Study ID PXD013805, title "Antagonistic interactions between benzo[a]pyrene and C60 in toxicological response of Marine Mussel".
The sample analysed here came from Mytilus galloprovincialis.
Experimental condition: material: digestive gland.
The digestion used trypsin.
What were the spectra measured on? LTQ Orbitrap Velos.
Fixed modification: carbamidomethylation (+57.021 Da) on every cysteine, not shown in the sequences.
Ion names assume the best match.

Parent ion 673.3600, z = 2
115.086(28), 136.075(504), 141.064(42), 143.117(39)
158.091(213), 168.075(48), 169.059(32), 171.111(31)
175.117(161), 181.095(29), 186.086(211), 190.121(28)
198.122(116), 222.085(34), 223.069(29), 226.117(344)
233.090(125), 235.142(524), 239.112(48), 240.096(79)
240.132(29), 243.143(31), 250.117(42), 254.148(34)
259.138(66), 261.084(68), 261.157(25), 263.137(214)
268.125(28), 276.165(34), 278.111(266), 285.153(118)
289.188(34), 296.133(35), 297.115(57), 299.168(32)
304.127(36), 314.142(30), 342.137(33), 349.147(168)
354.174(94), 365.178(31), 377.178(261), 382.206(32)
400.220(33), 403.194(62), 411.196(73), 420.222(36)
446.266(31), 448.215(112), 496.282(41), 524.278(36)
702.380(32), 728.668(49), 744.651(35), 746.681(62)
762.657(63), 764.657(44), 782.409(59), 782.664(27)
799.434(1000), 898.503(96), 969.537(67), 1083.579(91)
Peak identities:
175.117  y1 +R
276.165  y2 +T
446.266  y4 +GI
702.380  y6 +QQ
799.434  y7 +P
400.220  y7(2+)
898.503  y8 +V
969.537  y9 +A
1083.579  y10 +N
263.137  b2 +VY
377.178  b3 +N
448.215  b4 +A
158.091  y1-NH3
259.138  y2-NH3
782.409  y7-NH3
235.142  a2
420.222  a4
143.117  int. AV-CO
171.111  int. AV
186.086  int. NA
198.122  int. PQ-CO
226.117  int. PQ
250.117  int. YN-CO
278.111  int. YN
285.153  int. NAV
299.168  int. QGI
314.142  int. QQG
349.147  int. YNA
354.174  int. PQQ
382.206  int. NAVP
411.196  int. PQQG
524.278  int. PQQGI
136.075  imm. Y
Candidate: VYNAVPQQGITR, 99%
Modified residues: none; Molecular formula: C59H96N18O18; Monoisotopic mass: 1344.7150 Da; Precursor error: -7.1 ppm; Intensity explained: 79%; Backbone bonds with an ion: 8 of 11; Protein: phenylalanine--tRNA ligase (MGAL_10B027960, A0A8B6EBF2); Position in protein: 77-88; Protein's organism: Mytilus galloprovincialis; Stretches of unproven order: V1-Y2, G9-I10